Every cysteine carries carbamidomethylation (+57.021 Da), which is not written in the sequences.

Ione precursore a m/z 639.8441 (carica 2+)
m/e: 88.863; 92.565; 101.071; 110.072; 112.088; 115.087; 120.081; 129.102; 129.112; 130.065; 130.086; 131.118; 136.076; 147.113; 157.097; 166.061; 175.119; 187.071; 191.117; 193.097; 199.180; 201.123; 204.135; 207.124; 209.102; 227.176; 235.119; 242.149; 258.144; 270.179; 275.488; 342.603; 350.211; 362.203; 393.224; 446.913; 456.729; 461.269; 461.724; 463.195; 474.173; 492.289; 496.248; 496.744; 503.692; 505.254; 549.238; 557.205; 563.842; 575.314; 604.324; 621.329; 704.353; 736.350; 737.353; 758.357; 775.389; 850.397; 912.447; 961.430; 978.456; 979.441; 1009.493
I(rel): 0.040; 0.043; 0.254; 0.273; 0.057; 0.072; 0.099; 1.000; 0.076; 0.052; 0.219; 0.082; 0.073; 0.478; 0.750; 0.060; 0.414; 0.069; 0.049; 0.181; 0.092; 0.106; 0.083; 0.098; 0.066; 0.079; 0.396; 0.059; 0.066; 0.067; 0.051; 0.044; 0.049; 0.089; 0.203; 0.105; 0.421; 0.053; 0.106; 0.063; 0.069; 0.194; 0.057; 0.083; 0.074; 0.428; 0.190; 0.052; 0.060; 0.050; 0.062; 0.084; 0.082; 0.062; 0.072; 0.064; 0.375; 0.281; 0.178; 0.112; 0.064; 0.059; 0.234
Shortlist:
* [Carbamyl]-LLPHANEVSQK - 0.99
Modified residues: carbamylation on the N-terminus
Elemental formula: C55H91N17O18
Error: +0.7 ppm
Share of listed intensity explained: 62%
Cleavages seen: 8 of 10
Protein match: Apolipoprotein A-IV (APOA4, P06727)
Residues: 113-123
Residues whose order the peaks leave open: N6-E7, S9-Q10
Peak labels:
129.10: a1
157.10: b1
147.11: y1
505.25: y9(2+)
456.73: y8(2+)
235.12: int. PH
775.39: y7
110.07: immonium H
101.07: immonium Q
1009.49: y9
130.09: y1-NH3
549.24: int. PHANE
912.45: y8
207.12: int. PH-CO
362.20: y3
496.74: y9-NH3(2+)
704.35: y6
270.18: b2
209.10: int. HA
258.14: y2-NH3
758.36: y7-NH3
496.25: y9-H2O(2+)
461.27: y4

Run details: organism=Homo sapiens. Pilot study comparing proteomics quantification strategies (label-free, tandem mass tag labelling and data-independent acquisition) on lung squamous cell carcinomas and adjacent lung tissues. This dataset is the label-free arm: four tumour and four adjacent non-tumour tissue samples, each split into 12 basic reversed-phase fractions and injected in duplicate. The sample: material: lung tissue; clinical group: adjacent non-tumor lung; method: label-free LC-MS/MS, Q Exactive, basic reversed-phase fractionation; fraction: bRPLC fraction 12. Cleavage enzyme: trypsin. Which fragmentation method? HCD.